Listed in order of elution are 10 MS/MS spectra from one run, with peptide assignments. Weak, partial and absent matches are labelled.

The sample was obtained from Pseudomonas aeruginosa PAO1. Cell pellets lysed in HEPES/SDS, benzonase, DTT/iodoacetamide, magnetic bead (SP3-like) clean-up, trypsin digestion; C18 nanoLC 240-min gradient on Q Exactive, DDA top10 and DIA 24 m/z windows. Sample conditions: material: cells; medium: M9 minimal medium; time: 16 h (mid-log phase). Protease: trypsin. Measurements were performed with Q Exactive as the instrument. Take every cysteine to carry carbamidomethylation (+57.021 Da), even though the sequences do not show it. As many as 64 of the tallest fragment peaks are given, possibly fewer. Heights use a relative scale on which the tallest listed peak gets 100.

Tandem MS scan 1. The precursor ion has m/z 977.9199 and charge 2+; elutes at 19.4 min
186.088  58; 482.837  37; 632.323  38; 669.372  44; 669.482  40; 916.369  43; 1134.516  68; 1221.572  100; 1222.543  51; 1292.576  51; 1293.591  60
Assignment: NASSTSDASSASEQSAQNGR [0.60]
Peak assignments: [(186.088, "b2"), (632.323, "y6"), (1134.516, "y11"), (1292.576, "y13")]

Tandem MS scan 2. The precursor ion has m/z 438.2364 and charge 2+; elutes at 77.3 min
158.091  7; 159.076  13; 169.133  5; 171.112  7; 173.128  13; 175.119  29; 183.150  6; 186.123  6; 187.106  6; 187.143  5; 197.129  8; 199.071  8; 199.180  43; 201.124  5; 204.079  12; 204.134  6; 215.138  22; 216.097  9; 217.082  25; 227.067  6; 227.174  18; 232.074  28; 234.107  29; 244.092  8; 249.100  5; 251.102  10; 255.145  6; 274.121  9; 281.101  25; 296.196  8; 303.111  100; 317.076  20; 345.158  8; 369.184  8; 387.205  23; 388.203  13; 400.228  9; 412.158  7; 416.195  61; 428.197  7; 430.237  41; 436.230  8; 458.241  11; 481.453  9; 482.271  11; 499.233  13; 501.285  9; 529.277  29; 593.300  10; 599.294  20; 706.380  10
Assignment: IICAALTN [0.98]
Peak assignments: [(199.180, "a2"), (216.097, "y2-H2O"), (217.082, "y2-NH3"), (227.174, "b2"), (234.107, "y2"), (303.111, "int(CAA)"), (345.158, "int(ICA)"), (387.205, "b3"), (416.195, "int(ICAA)"), (458.241, "b4"), (501.285, "a5"), (529.277, "b5")]

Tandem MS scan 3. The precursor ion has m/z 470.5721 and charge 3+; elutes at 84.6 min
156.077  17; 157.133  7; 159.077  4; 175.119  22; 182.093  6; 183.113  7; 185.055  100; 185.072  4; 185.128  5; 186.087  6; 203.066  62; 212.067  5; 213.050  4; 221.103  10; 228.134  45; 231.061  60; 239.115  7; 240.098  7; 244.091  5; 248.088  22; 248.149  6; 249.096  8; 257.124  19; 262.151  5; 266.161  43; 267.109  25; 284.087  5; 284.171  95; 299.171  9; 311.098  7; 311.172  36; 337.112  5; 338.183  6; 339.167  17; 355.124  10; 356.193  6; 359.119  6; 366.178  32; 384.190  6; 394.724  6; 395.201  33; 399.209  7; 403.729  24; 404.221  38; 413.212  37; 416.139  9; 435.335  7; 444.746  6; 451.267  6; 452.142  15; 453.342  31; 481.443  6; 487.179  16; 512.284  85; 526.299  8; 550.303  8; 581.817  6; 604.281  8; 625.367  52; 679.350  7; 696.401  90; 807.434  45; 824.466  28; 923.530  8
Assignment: DDQGAVQAIVEHK [0.99]
Peak assignments: [(157.133, "int(AI-CO)"), (185.128, "int(AI)"), (186.087, "int(QG)"), (203.066, "a2"), (213.050, "b2-H2O"), (228.134, "int(VQ)"), (231.061, "b2"), (239.115, "int(EH-CO)"), (244.091, "int(DQ)"), (249.096, "int(EH-H2O)"), (257.124, "int(QGA)"), (266.161, "y2-H2O"), (267.109, "int(EH)"), (284.171, "y2"), (299.171, "int(AVQ)"), (356.193, "int(QGAV)"), (359.119, "b3"), (366.178, "int(VEH)"), (395.201, "y3-H2O"), (403.729, "y7-H2O²⁺"), (404.221, "y7-NH3²⁺"), (413.212, "y3"), (416.139, "b4"), (487.179, "b5"), (512.284, "y4"), (526.299, "y10²⁺"), (581.817, "y11-NH3²⁺"), (625.367, "y5"), (696.401, "y6"), (807.434, "y7-NH3"), (824.466, "y7"), (923.530, "y8")]

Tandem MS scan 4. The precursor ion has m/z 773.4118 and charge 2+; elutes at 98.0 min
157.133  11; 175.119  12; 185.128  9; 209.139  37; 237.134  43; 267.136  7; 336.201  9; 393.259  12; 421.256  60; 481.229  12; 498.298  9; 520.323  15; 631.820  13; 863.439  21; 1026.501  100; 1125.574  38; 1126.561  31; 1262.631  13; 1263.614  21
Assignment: AIVHVYNATAPSFR [0.90]
Peak assignments: [(157.133, "a2"), (175.119, "y1"), (185.128, "b2"), (209.139, "int(VH-CO)"), (237.134, "int(VH)"), (336.201, "int(VHV)"), (393.259, "a4"), (421.256, "b4"), (520.323, "b5"), (631.820, "y11²⁺"), (863.439, "y8"), (1026.501, "y9"), (1125.574, "y10"), (1262.631, "y11")]

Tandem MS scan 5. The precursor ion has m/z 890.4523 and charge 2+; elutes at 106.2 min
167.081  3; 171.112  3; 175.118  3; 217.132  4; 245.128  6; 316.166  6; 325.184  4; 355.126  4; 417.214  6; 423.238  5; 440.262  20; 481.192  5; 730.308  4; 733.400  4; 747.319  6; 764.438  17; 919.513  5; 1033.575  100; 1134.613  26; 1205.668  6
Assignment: TDNPFATPTAPVQPPAR [0.90]
Peak assignments: [(175.118, "y1"), (217.132, "int(PF-CO)"), (245.128, "int(PF)"), (316.166, "int(PFA)"), (325.184, "int(PVQ)"), (417.214, "int(PFAT)"), (423.238, "y4-NH3"), (440.262, "y4"), (730.308, "b7-NH3"), (747.319, "b7"), (764.438, "y7"), (919.513, "y9-NH3"), (1033.575, "y10"), (1134.613, "y11"), (1205.668, "y12")]

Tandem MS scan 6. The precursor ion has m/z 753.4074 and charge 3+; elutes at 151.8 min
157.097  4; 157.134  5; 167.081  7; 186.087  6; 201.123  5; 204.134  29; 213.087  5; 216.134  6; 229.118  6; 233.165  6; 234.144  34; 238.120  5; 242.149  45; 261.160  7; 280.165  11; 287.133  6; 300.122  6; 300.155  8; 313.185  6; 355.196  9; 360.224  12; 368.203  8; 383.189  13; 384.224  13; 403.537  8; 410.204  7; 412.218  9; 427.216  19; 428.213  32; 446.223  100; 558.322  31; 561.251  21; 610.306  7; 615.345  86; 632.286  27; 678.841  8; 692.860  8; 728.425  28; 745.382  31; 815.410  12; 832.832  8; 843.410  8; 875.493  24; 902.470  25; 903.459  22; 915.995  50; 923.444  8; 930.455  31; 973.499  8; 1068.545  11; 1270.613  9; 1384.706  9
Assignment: AGLADPNRPSGSFLFLGPTGVGK [0.90]
Peak assignments: [(157.097, "int(GV)"), (204.134, "y2"), (213.087, "int(DP)"), (233.165, "int(FL-CO)"), (242.149, "b3"), (261.160, "int(FL)"), (300.155, "int(LAD)"), (313.185, "b4"), (355.196, "int(PTGV)"), (360.224, "y4"), (368.203, "int(PNR)"), (410.204, "b5-H2O"), (412.218, "int(PTGVG)"), (428.213, "b5"), (558.322, "y6"), (615.345, "y7"), (728.425, "y8"), (875.493, "y9"), (915.995, "y18²⁺"), (973.499, "y19²⁺"), (1270.613, "b13")]

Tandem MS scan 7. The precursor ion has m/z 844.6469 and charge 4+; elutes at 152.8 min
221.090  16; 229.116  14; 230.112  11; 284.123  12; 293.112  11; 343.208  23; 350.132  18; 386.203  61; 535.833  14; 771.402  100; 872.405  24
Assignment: IGYEVAEGPEVEDDYHNFEALNIPGHHPAR [0.60]
Peak assignments: [(221.090, "int(GY)"), (229.116, "int(EV)"), (284.123, "int(EGP)"), (293.112, "int(YE)"), (343.208, "y3"), (350.132, "int(GYE)"), (386.203, "y7²⁺"), (771.402, "y7")]

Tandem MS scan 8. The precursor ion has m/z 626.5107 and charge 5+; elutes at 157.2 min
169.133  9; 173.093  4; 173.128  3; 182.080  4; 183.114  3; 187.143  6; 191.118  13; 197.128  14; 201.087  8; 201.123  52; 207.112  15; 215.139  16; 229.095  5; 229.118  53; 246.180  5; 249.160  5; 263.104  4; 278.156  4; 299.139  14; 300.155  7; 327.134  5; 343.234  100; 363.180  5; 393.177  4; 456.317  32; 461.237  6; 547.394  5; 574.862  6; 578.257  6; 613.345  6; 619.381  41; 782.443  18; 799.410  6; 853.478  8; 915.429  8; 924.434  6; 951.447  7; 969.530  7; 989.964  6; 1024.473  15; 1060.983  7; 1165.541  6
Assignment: VEAFNNAQDHFVSHVHVGSAEAYYLPVK [0.90]
Peak assignments: [(169.133, "int(PV-CO)"), (173.093, "int(EA-CO)"), (197.128, "int(PV)"), (201.087, "int(EA)"), (201.123, "a2"), (229.118, "b2"), (246.180, "y2"), (299.139, "int(YY-CO)"), (300.155, "b3"), (327.134, "int(YY)"), (343.234, "y3"), (456.317, "y4"), (619.381, "y5"), (782.443, "y6"), (853.478, "y7"), (1165.541, "b22-NH3²⁺")]

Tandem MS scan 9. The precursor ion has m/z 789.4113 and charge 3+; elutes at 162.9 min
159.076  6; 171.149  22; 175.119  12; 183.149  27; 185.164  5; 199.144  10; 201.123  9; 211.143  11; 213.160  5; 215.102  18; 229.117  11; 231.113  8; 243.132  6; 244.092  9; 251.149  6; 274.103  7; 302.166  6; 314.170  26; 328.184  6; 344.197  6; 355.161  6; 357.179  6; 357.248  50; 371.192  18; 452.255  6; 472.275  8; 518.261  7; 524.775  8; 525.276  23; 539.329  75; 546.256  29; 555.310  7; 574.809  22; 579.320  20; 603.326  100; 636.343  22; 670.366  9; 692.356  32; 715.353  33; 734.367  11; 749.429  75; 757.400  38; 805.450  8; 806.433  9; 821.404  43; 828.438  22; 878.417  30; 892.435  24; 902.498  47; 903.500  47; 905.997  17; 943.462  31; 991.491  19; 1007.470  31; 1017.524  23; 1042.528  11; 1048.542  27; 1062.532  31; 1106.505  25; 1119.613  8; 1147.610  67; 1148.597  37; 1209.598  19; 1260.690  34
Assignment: GITNLHIPSDVIVDASMPAM[Oxidation]IR [0.99]
Peak assignments: [(175.119, "y1"), (274.103, "int(DAS)"), (302.166, "y5²⁺"), (328.184, "int(DVI)"), (524.775, "b10²⁺"), (539.329, "y5-CH4SO"), (603.326, "y5"), (636.343, "b6"), (670.366, "y6-CH4SO"), (734.367, "y6"), (749.429, "b7"), (757.400, "y7-CH4SO"), (821.404, "y7"), (828.438, "y8-CH4SO"), (892.435, "y8"), (943.462, "y9-CH4SO"), (1007.470, "y9"), (1042.528, "y10-CH4SO"), (1048.542, "b10"), (1119.613, "a11"), (1147.610, "b11"), (1260.690, "b12")]
Probably co-isolated: VVDLQSGTFSDAQDPLGYDPLK (3+), giving b2 199.144, b3 314.170, y3 357.248, y4 472.275, b5 555.310, y6 692.356, y8 902.498, y9 1017.524

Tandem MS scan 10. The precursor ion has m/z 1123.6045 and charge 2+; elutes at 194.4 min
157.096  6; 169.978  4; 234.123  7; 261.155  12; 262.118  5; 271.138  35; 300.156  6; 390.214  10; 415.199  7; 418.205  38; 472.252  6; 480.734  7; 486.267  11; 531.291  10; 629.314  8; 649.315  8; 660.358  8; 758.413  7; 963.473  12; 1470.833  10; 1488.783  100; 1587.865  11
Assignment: GVNFIQVPTTLLSQVDSSVGGK [0.90]
Peak assignments: [(157.096, "b2"), (234.123, "int(NF-CO)"), (261.155, "y3"), (262.118, "int(NF)"), (271.138, "b3"), (300.156, "int(PTT)"), (390.214, "a4"), (418.205, "b4"), (531.291, "b5"), (649.315, "y7"), (758.413, "b7"), (963.473, "y10"), (1488.783, "y15"), (1587.865, "y16")]